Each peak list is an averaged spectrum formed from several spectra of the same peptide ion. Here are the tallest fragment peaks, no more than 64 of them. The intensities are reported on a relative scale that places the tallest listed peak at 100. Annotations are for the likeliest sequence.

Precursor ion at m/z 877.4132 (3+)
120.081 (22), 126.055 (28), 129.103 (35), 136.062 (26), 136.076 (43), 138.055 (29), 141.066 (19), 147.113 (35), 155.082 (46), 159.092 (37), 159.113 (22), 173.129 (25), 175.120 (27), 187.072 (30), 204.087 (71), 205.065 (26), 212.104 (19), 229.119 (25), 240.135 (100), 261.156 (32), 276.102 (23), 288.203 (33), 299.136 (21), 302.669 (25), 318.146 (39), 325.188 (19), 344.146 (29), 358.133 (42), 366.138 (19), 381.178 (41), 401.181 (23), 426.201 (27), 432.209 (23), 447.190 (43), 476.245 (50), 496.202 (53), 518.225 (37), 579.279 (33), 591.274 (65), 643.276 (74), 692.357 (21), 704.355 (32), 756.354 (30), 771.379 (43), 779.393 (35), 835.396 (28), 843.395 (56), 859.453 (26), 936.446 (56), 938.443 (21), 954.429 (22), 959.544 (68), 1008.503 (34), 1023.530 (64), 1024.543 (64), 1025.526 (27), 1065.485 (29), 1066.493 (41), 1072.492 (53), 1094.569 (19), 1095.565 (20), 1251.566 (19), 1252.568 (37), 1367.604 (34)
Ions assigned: 147.113 (y1 +K); 381.178 (y3 +M[+15.9949]S); 496.202 (y4 +D); 643.276 (y5 +F); 756.354 (y6 +I); 843.395 (y7 +S); 1072.492 (y9 +TQ); 187.072 (b2 +DA); 358.133 (b4 +NG); 129.103 (y1-H2O); 432.209 (y4-CH4SO); 579.279 (y5-CH4SO); 692.357 (y6-CH4SO); 779.393 (y7-CH4SO); 954.429 (y8-NH3); 1008.503 (y9-CH4SO); 476.245 (int. QSIF); 120.081 (imm. F)
Peptide call: DANGIN[+0.9840]SNATSASLQLTQSIFDM[+15.9949]SK
Match confidence: 40%
Other contenders: DANGINSN[+0.9840]ATSASLQLTQSIFDM[+15.9949]SK 35%; DAN[+0.9840]GINSNATSASLQLTQSIFDM[+15.9949]SK 10%
Species: Escherichia coli

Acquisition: The sample comes from Escherichia coli. Fragmentation: HCD.